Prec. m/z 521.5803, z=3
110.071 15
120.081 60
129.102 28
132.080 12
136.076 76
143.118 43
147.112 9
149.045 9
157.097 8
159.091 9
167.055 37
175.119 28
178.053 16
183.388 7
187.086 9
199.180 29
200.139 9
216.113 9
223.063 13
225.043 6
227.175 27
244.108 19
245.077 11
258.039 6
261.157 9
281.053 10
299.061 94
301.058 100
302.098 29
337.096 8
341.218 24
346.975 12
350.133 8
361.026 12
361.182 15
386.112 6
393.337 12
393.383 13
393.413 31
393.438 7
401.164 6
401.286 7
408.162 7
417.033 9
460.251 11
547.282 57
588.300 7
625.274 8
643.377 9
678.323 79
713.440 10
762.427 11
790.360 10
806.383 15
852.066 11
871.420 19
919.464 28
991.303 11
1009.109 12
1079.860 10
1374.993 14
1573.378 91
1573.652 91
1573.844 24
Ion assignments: 175.119 [y1 +R] | 361.182 [y3 +GE] | 460.251 [y4 +V] | 547.282 [y5 +S] | 678.323 [y6 +M] | 806.383 [y7 +Q] | 919.464 [y8 +I] | 244.108 [b2 +GW] | 216.113 [a2] | 159.091 [Imm-W]
Best candidate: GWDEGVIQMSVGER, 0.99
Elemental formula: C66H103N19O23S
Calculated mass: 1561.7195 Da
Intensity explained: 19%
Bonds covered: 8 of 13
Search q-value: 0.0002
Source protein: peptidylprolyl isomerase (Q8MTB4)
Precursor neutral mass: 1561.719 Da
Residues the ladder does not order: G1-W2, D3-V6, G12-E13

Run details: The analysed material came from Schistosoma mansoni. Conditions of this sample: material: esophageal fragment of adult worm; time: adult, 45 days after mouse infection. Enzymatic digestion was performed using trypsin. MS used: Q Exactive HF.